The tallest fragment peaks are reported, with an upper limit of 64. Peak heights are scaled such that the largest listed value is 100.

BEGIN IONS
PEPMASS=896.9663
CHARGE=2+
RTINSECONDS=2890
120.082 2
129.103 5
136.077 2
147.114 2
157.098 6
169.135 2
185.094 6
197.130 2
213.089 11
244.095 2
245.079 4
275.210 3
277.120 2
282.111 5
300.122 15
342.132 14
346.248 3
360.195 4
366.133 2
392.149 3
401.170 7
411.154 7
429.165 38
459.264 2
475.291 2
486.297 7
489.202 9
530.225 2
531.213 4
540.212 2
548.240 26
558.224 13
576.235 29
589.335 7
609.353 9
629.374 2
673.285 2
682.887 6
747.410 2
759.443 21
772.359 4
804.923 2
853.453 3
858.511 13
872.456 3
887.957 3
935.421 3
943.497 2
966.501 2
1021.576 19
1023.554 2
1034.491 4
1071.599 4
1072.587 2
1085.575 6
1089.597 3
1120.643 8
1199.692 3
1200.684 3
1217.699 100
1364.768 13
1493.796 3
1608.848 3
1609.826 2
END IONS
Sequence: SPDEFPVYVGINEAKK
Confidence in the match: very high
Modifications: none; Formula: C82H125N19O26; Calculated monoisotopic mass: 1791.9043 Da; Precursor error: +7.7 ppm; Explained intensity: 90%; Backbone bonds with an ion: 14 of 15; Protein match: Histone PARylation factor 1 (HPF1, Q9NWY4); Position in protein: 135-150; Taxon: Homo sapiens; Neutral mass: 1791.918 Da
Ions assigned:
ion	m/z
y11	1217.699
b4	429.165
b5	576.235
a5	548.240
y7	759.443
y9	1021.576
b3	300.122
internal-PDE	342.132
y8	858.511
y12	1364.768
b5-H2O	558.224
internal-PD	213.089
y11 2+	609.353
internal-PDEF	489.202
y10	1120.643
y5	589.335
a4	401.170
b4-H2O	411.154
b2	185.094
y12 2+	682.887
a2	157.098
b3-H2O	282.111
y1-H2O	129.103
internal-DE	245.079
b7	772.359
internal-PVY	360.195
b9	1034.491
internal-DEF	392.149
y14	1608.848
y11-H2O	1199.692
y2	275.210
y15 2+	853.453
prec-H2O 2+	887.957
b8	935.421
y3	346.248
b6	673.285
internal-PV-CO	169.135
y1	147.114
immonium F	120.082
internal-EF	277.120
internal-PVYVGI	629.374
internal-PVYV	459.264
internal-PV	197.130
y13 2+	747.410
immonium Y	136.077
internal-NE	244.095
y4	475.291
y14 2+	804.923

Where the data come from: Sample source (organism): Homo sapiens. MS/MS fragmentation: HCD.